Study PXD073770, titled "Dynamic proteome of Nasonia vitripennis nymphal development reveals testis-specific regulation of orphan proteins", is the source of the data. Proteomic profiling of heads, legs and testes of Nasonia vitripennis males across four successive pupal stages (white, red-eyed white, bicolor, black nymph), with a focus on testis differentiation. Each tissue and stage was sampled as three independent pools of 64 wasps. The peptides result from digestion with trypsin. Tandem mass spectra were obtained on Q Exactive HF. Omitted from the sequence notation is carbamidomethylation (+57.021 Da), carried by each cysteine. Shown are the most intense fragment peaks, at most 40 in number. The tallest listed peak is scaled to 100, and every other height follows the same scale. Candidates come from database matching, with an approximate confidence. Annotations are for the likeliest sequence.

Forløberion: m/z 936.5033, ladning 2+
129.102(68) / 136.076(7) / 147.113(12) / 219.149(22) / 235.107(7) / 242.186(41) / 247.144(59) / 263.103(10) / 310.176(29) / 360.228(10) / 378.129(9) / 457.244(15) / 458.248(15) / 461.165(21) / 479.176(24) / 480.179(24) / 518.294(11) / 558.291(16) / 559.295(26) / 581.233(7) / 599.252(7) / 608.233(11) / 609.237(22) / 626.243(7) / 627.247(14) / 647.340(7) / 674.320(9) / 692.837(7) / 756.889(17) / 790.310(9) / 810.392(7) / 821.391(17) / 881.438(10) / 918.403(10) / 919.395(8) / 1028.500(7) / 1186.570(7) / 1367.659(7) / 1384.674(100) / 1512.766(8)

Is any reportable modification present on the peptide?
No modification to report.

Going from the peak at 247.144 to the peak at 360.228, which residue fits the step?
Peak-to-peak difference 113.084; matches leucine or isoleucine (L/I), residue mass 113.084.

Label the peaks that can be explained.
y1-H2O+ at 129.102 | imm(Y) at 136.076 | y1+ at 147.113 | a2+ at 219.149 | int AY at 235.107 | int IK at 242.186 | b2+ at 247.144 | b3+ at 360.228 | y5+ at 518.294 | y6+ at 647.340 | y13++ at 692.837 | y14++ at 756.889 | y7+ at 810.392 | y8+ at 881.438 | y9+ at 1028.500 | y11+ at 1186.570 | y13-NH3+ at 1367.659 | y13+ at 1384.674 | y14+ at 1512.766

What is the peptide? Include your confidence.
FVIKPTSAFAYEGQSVK
ID confidence: secure, 99%

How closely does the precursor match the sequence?
That is an error of +4.9 ppm, since the calculated m/z is 936.4987.

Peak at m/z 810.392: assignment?
The identity of the m/z 810.392 peak is y7+: the last 7 residues (YEGQSVK), charge 1+.

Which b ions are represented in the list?
b2 and b3.

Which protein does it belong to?
non-specific serine/threonine protein kinase (A0A7M7T6N7), residues 8781 to 8797; number of other genes with the same peptide: 9.